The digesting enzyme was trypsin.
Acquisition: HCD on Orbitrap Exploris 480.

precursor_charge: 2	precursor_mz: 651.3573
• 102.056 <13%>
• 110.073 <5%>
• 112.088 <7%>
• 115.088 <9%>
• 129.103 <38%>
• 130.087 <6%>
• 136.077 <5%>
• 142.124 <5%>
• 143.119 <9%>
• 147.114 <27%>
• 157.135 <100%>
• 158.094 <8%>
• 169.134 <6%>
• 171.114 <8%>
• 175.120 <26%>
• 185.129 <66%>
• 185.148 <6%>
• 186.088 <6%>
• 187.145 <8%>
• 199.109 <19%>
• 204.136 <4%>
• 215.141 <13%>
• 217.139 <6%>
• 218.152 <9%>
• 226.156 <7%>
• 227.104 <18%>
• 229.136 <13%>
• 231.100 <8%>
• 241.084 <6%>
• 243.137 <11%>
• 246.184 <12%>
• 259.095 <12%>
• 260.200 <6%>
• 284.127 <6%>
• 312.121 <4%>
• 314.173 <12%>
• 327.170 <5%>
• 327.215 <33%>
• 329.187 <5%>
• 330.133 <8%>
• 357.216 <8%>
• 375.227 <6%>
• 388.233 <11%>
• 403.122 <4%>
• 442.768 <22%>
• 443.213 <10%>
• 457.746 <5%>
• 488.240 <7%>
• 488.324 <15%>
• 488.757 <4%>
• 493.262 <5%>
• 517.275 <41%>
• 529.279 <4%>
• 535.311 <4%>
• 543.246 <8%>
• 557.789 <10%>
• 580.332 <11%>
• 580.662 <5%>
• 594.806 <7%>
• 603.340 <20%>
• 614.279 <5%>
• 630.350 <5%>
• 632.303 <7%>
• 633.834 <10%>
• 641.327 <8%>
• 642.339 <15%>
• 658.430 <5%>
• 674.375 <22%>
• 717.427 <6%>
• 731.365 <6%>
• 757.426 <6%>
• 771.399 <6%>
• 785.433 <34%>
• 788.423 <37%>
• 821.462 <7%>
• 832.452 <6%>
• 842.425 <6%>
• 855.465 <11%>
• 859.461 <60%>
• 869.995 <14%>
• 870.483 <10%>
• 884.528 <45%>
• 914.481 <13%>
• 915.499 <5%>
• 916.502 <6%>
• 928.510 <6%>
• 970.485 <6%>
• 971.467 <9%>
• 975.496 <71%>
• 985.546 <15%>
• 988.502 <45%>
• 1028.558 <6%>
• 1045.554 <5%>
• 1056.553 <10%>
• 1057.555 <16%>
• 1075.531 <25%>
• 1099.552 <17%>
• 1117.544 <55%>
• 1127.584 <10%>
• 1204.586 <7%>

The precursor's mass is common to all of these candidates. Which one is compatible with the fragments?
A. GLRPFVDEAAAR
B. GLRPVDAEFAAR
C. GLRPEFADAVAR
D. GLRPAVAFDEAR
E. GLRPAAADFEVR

A, sequence GLRPFVDEAAAR. The b and y ions that match come to 14 for A, 8 for B, 8 for C, 7 for D and 6 for E.

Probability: 0.99
What each peak is: imm E 102.056, imm R-NH3 112.088, a(2) 143.119, y(1)-NH3 158.094, b(2) 171.114, y(1) 175.120, b(3) 327.215, y(4) 388.233, b(8)^2+ 457.746, b(9)^2+ 493.262, y(5) 517.275, y(10)-NH3^2+ 557.789, y(6) 632.303, y(7) 731.365, b(7) 785.433, b(8) 914.481, y(9) 975.496, a(10) 1028.558, b(10) 1056.553, b(11) 1127.584